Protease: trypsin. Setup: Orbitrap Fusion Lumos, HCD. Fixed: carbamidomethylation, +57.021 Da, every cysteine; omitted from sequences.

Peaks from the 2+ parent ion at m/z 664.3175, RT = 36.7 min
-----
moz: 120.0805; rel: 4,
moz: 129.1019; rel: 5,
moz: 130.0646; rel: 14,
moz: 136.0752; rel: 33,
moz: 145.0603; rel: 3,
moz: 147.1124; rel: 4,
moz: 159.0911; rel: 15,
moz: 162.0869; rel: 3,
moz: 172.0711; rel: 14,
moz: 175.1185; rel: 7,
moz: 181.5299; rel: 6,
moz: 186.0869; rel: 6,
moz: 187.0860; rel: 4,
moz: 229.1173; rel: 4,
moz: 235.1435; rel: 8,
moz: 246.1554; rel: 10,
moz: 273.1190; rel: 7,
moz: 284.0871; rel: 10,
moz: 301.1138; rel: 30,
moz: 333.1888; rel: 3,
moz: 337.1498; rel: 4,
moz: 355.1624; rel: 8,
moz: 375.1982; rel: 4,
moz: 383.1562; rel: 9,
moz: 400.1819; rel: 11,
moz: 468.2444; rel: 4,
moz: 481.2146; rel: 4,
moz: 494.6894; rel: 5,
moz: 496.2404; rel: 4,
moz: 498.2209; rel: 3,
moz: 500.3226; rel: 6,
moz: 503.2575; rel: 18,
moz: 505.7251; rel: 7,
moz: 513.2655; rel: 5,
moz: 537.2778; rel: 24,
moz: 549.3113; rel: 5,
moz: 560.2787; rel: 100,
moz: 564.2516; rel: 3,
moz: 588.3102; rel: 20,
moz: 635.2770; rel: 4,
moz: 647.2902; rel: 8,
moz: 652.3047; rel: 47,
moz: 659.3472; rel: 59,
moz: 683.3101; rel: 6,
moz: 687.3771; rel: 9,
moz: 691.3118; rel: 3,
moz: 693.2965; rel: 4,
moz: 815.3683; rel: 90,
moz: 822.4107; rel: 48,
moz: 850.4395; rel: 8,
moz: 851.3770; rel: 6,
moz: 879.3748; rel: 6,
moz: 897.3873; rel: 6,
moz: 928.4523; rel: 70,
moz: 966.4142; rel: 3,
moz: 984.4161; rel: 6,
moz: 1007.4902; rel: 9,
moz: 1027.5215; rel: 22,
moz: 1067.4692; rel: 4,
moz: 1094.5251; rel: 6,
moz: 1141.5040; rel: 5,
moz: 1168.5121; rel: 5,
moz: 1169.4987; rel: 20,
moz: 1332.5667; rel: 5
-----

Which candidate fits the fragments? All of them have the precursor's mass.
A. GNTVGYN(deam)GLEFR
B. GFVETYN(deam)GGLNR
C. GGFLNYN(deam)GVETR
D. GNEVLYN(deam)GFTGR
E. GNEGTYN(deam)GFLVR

It is D, GNEVLYN(deam)GFTGR.

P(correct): 99%
Ion assignments: 175.1185 is y1 | 333.1888 is y3 | 537.2778 is y5 | 652.3047 is y6 | 815.3683 is y7 | 928.4523 is y8 | 1027.5215 is y9 | 172.0711 is b2 | 301.1138 is b3 | 400.1819 is b4 | 513.2655 is b5 | 635.2770 is y6-NH3 | 284.0871 is b3-NH3 | 383.1562 is b4-NH3 | 496.2404 is b5-NH3 | 273.1190 is a3 | 229.1173 is internal EV | 120.0805 is imm. F | 136.0752 is imm. Y